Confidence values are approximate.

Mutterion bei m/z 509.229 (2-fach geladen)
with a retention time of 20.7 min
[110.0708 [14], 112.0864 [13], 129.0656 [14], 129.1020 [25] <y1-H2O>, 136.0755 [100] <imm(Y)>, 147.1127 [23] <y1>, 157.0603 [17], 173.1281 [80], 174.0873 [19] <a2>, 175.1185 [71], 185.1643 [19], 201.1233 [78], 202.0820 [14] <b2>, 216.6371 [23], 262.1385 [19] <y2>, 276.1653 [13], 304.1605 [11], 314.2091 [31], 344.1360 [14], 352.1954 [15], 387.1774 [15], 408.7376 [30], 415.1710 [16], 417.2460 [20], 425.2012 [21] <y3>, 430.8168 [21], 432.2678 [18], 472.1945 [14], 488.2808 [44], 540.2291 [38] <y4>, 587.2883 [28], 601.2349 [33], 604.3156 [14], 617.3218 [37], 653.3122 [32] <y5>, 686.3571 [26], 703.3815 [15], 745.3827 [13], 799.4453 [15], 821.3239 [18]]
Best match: NSYIDYDK [very strong]
Modifications: none
Chemical formula: C45H64N10O17
Calculated mass: 1016.4451 Da
Share of listed intensity explained: 27%
Bonds covered: 6 of 7
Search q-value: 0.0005
Observed mass: 1016.443 Da
Residues whose order the peaks leave open: N1-S2

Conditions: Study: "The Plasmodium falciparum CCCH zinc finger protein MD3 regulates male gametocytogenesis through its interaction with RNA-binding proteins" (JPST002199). The sample: organism: Plasmodium falciparum. For digestion, trypsin was used. Fragmentation mode: HCD.